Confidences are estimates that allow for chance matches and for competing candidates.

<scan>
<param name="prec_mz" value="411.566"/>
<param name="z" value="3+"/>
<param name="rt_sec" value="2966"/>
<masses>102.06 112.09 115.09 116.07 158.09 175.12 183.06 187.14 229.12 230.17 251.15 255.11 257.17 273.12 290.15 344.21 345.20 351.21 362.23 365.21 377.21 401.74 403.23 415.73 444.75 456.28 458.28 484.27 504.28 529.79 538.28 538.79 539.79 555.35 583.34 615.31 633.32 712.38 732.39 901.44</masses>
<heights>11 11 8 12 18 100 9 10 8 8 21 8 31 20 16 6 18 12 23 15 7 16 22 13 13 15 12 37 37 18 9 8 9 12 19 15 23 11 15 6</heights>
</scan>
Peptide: (tmt)-DRVETLDR [very high, 99%]
Modified residues: a TMT 6/10/11-plex tag on the N-terminus
Elemental formula: C48[13C]4H90N15[15N]O18
Calculated monoisotopic mass: 1231.6724 Da
Cleavages seen: 7 of 7
Species: Desulfitobacterium hafniense
Measured neutral mass: 1231.676 Da
Order not fixed by the main ion series: none
Ion assignments: immonium E = 102.06, immonium R-NH3 = 112.09, y1-NH3 = 158.09, y1 = 175.12, int(VE) = 229.12, cleaved tag = 230.17, b2 2+ = 251.15, y2-NH3 = 273.12, y2 = 290.15, b1 = 345.20, b4 2+ = 365.21, y3 = 403.23, b5 2+ = 415.73, y7 2+ = 444.75, b2-NH3 = 484.27, y4 = 504.28, b7 2+ = 529.79, b3-NH3 = 583.34, y5-H2O = 615.31, y5 = 633.32, b4-NH3 = 712.38, y6 = 732.39

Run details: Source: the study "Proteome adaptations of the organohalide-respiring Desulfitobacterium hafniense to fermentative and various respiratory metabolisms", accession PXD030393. Derived from Desulfitobacterium hafniense DCB-2. Sample details: strain: DCB-2; material: cells; extract: OFF-Gel peptide fraction; fraction: 02. The proteins were cleaved with trypsin. Setup: Orbitrap Fusion Lumos, HCD.